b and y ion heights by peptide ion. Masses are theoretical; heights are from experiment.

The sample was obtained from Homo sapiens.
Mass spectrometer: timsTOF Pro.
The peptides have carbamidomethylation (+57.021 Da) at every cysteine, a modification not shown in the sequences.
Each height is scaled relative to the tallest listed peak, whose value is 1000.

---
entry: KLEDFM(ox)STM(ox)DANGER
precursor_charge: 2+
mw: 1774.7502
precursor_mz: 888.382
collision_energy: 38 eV
peaks:
- [242.186, 200, "b2"]
- [361.183, 900, "y3"]
- [371.229, 733, "b3"]
- [486.256, 417, "b4"]
- [546.263, 183, "y5"]
- [633.324, 383, "b5"]
- [780.360, 167, "b6"]
- [909.373, 1000, "y8"]
- [996.405, 167, "y9"]
- [1143.441, 167, "y10"]
- [1290.509, 700, "y11"]

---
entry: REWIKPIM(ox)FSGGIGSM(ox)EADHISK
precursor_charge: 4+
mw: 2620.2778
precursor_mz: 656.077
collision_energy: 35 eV
peaks:
- [234.145, 360, "y2"]
- [242.648, 809, "y4^2"]
- [347.229, 507, "y3"]
- [357.208, 198, "b5^2"]
- [400.201, 448, "y7^2"]
- [462.277, 588, "b7^2"]
- [472.230, 544, "b3"]
- [473.719, 441, "y8^2"]
- [484.288, 897, "y4"]
- [517.235, 382, "y9^2"]
- [535.794, 184, "b8^2"]
- [545.745, 522, "y10^2"]
- [585.314, 441, "b4"]
- [599.315, 831, "y5"]
- [609.329, 471, "b9^2"]
- [652.845, 228, "b10^2"]
- [659.309, 154, "y13^2"]
- [670.352, 574, "y6"]
- [681.355, 603, "b11^2"]
- [709.866, 801, "b12^2"]
- [713.409, 779, "b5"]
- [766.408, 279, "b13^2"]
- [794.919, 434, "b14^2"]
- [799.394, 412, "y7"]
- [838.435, 559, "b15^2"]
- [946.430, 198, "y8"]
- [1033.462, 1000, "y9"]
- [1070.582, 353, "b8"]
- [1090.483, 346, "y10"]
- [1404.642, 184, "y14"]

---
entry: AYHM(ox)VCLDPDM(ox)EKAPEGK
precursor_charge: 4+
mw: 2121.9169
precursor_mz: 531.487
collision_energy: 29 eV
peaks:
- [235.108, 396, "b2"]
- [260.105, 592, "b4^2"]
- [333.177, 479, "y3"]
- [372.167, 982, "b3"]
- [430.230, 1000, "y4"]
- [446.196, 225, "b7^2"]
- [453.223, 426, "y8^2"]
- [501.267, 473, "y5"]
- [510.737, 450, "y9^2"]
- [519.202, 598, "b4"]
- [559.263, 799, "y10^2"]
- [609.750, 290, "b10^2"]
- [616.777, 402, "y11^2"]
- [618.270, 402, "b5"]
- [629.362, 379, "y6"]
- [673.319, 349, "y12^2"]
- [683.267, 408, "b11^2"]
- [753.334, 408, "y13^2"]
- [758.404, 320, "y7"]
- [778.301, 65, "b6"]
- [847.355, 337, "b14^2"]
- [876.386, 509, "y15^2"]
- [905.440, 225, "y8"]
- [1006.412, 225, "b8"]
- [1020.467, 71, "y9"]
- [1117.519, 278, "y10"]
- [1232.546, 59, "y11"]

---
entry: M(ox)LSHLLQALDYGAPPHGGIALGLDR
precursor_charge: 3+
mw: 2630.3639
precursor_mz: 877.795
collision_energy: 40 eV
peaks:
- [261.127, 112, "b2"]
- [356.197, 134, "b6^2"]
- [420.226, 233, "b7^2"]
- [455.744, 163, "b8^2"]
- [460.251, 146, "y4"]
- [485.218, 255, "b4"]
- [504.783, 151, "y10^2"]
- [512.286, 175, "b9^2"]
- [553.309, 99, "y11^2"]
- [569.800, 211, "b10^2"]
- [573.336, 99, "y5"]
- [598.302, 29, "b5"]
- [601.836, 1000, "y12^2"]
- [637.354, 143, "y13^2"]
- [644.373, 97, "y6"]
- [665.865, 255, "y14^2"]
- [679.842, 117, "b12^2"]
- [711.386, 117, "b6"]
- [747.397, 245, "y15^2"]
- [763.887, 177, "b14^2"]
- [804.910, 206, "y16^2"]
- [814.478, 117, "y8"]
- [839.444, 66, "b7"]
- [871.500, 187, "y9"]
- [880.943, 51, "b16^2"]
- [896.971, 138, "y18^2"]
- [910.482, 92, "b8"]
- [961.000, 66, "y19^2"]
- [994.507, 87, "b19^2"]
- [1008.559, 51, "y10"]
- [1017.542, 87, "y20^2"]
- [1023.566, 134, "b9"]
- [1074.084, 80, "y21^2"]
- [1105.611, 138, "y11"]
- [1138.593, 129, "b10"]
- [1142.614, 58, "y22^2"]
- [1171.620, 58, "b23^2"]
- [1202.664, 129, "y12"]
- [1229.133, 187, "b24^2"]
- [1242.672, 83, "y24^2"]
- [1273.701, 70, "y13"]
- [1429.714, 131, "b13"]

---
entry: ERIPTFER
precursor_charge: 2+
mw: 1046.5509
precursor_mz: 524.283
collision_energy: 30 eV
peaks:
- [286.151, 281, "b2"]
- [304.162, 178, "y2"]
- [399.235, 162, "b3"]
- [451.230, 78, "y3"]
- [496.288, 73, "b4"]
- [552.278, 192, "y4"]
- [597.336, 268, "b5"]
- [649.330, 1000, "y5"]
- [744.404, 205, "b6"]
- [762.414, 176, "y6"]
- [873.446, 257, "b7"]

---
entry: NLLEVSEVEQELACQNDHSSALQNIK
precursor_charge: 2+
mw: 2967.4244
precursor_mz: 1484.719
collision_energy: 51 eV
peaks:
- [374.240, 873, "y3"]
- [502.298, 1000, "y4"]
- [569.329, 727, "b5"]
- [615.382, 563, "y5"]
- [686.420, 563, "y6"]
- [1013.515, 418, "b9"]

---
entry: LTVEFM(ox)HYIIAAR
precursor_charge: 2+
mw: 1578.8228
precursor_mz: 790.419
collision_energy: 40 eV
peaks:
- [317.193, 490, "y3"]
- [430.277, 461, "y4"]
- [443.250, 598, "b4"]
- [543.361, 1000, "y5"]
- [590.318, 471, "b5"]
- [706.425, 412, "y6"]
- [737.354, 676, "b6"]
- [843.484, 392, "y7"]
- [990.519, 579, "y8"]
- [1037.476, 412, "b8"]
- [1263.644, 294, "b10"]
- [1334.681, 637, "b11"]
- [1365.698, 235, "y11"]